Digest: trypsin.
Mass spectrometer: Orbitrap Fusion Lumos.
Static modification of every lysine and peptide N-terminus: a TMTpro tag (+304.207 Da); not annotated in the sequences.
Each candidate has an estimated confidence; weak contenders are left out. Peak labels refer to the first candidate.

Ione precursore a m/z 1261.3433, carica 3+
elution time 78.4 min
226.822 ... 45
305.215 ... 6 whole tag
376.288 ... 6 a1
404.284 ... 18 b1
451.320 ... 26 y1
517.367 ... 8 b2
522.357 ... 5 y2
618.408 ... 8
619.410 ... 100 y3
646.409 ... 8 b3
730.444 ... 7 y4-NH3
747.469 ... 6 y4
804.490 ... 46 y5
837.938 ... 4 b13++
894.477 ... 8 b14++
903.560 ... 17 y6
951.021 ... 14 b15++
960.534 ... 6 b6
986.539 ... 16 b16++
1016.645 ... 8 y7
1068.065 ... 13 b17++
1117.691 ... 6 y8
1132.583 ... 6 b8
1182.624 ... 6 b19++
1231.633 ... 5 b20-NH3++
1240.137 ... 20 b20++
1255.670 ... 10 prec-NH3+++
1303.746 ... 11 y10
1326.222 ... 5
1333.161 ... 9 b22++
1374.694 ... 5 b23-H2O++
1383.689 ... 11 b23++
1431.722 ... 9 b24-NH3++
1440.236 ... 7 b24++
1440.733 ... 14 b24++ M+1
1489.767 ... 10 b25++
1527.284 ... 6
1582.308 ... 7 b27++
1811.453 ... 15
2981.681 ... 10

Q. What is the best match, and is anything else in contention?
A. VLENAEGDRTTPSIIAYTQDGETLVGQPAK, probability 0.99

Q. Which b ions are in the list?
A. b1, b2, b3, b6, b8, b13, b14, b15, b16, b17, b19, b20, b22, b23, b24, b25 and b27.

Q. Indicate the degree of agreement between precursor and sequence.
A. Theoretical m/z 1261.3416; mass error +1.3 ppm.